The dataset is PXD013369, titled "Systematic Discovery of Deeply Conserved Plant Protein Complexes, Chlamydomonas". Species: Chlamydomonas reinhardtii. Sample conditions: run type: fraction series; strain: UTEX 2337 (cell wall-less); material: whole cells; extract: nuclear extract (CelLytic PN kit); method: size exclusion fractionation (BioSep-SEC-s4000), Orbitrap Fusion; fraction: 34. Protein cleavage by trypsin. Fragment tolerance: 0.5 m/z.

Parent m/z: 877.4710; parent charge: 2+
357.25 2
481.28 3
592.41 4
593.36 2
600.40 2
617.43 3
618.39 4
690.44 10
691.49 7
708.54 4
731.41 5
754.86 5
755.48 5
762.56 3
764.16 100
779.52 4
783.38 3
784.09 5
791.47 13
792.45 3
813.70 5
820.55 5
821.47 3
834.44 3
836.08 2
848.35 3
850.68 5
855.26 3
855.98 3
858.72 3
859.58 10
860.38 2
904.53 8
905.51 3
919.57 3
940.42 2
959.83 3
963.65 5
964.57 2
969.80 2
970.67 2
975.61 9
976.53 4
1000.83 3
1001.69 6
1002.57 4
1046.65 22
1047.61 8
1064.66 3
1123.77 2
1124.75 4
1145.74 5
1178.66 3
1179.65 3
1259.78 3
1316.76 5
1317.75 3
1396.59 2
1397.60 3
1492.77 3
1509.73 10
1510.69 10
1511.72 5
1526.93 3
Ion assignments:
ion	m/z
y8	791.47
y9 +L	904.53
y10 +A	975.61
y11 +A	1046.65
y12 +V	1145.74
y13 +N	1259.78
y14 +G	1316.76
y16 +PL	1526.93
y16++	764.16
y17++ +V	813.70
b8	708.54
b9 +A	779.52
b10 +A	850.68
b11 +L	963.65
b12 +T	1064.66
b7-NH3	592.41
b9-NH3	762.56
y7 or b8-H2O	690.44
y8 isotope	792.45
y9 isotope	905.51
b11 isotope	964.57
y10 isotope	976.53
y11 isotope	1047.61
y14 isotope	1317.75
Candidate: AGVPLGNVAALTGSDNAVK
Estimated confidence: confident, 99%
Formula: C75H128N22O26
Share of listed intensity explained: 60%
Backbone bonds with an ion: 10 of 18
Protein match: Glucosamine/galactosamine-6-phosphate isomerase domain-containing protein (CHLRE_08g370650v5, A0A2K3DH97)
Precursor neutral mass: 1752.927 Da
Order not fixed by the main ion series: A1-G2, P4-L5, G13-K19